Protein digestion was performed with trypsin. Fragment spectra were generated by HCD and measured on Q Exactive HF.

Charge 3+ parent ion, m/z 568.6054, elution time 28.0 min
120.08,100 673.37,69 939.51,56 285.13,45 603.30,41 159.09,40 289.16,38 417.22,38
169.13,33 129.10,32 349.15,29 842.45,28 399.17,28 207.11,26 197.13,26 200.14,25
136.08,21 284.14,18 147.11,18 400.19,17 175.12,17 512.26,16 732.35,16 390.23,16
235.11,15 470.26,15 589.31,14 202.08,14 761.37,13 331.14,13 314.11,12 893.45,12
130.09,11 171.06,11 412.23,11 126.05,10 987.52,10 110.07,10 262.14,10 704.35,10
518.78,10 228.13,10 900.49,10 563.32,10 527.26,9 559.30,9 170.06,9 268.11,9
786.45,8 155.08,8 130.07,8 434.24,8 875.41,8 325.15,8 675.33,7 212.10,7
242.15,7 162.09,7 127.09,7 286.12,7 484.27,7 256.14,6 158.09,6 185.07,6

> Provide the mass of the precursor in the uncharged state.
1702.794 Da; that is (m/z − 1.00728) times 3.

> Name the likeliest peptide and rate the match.
FHNIYGPNGTWQGGR, 0.99

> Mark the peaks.
110.07 [imm. H]; 120.08 [imm. F]; 127.09 [internal-GP-CO]; 136.08 [imm. Y]; 155.08 [internal-GP]; 158.09 [y1-NH3]; 159.09 [imm. W]; 175.12 [y1]; 200.14 [internal-NI-CO]; 228.13 [internal-NI]; 285.13 [b2]; 289.16 [y3]; 399.17 [b3]; 400.19 [y4-NH3]; 417.22 [y4]; 484.27 [a4]; 512.26 [b4]; 603.30 [y5]; 675.33 [b5]; 704.35 [y6]; 732.35 [b6]; 761.37 [y7]; 875.41 [y8]

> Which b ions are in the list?
b2, b3, b4, b5 and b6.

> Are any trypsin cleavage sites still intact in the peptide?
None were missed.